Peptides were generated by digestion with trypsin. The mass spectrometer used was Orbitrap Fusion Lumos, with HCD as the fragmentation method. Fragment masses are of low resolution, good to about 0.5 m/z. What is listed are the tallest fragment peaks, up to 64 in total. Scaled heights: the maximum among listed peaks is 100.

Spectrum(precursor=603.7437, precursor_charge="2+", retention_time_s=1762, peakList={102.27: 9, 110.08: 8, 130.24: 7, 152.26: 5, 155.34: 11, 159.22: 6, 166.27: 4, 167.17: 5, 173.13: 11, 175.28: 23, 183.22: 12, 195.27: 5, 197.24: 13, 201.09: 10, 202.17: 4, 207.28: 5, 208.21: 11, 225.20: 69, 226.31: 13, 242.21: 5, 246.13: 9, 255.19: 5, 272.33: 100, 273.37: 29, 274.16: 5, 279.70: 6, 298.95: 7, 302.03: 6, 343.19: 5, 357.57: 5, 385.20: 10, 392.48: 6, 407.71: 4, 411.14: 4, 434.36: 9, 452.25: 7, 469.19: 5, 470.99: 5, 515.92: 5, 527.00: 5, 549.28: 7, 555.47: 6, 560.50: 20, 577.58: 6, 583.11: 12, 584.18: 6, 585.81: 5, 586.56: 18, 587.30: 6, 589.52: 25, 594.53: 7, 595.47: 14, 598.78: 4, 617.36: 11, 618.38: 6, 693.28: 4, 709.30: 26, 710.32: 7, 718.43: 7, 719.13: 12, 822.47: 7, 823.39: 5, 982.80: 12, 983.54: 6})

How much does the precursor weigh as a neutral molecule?
1205.473 Da, i.e. (m/z − 1.00728) × 2.

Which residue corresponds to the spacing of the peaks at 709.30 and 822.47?
The distance between the peaks is 113.17, which fits the residue mass of leucine or isoleucine (L/I), 113.08.

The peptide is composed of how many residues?
It contains 9 residues.

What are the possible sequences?
SHC[Carbamidomethyl]IC[Carbamidomethyl]MNER, 99%

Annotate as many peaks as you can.
110.08 → imm(H)
175.28 → y1
197.24 → a2
207.28 → b2-H2O
225.20 → b2
385.20 → b3
549.28 → y4
560.50 → y8++
709.30 → y5
710.32 → y5 M+1
822.47 → y6
823.39 → y6 M+1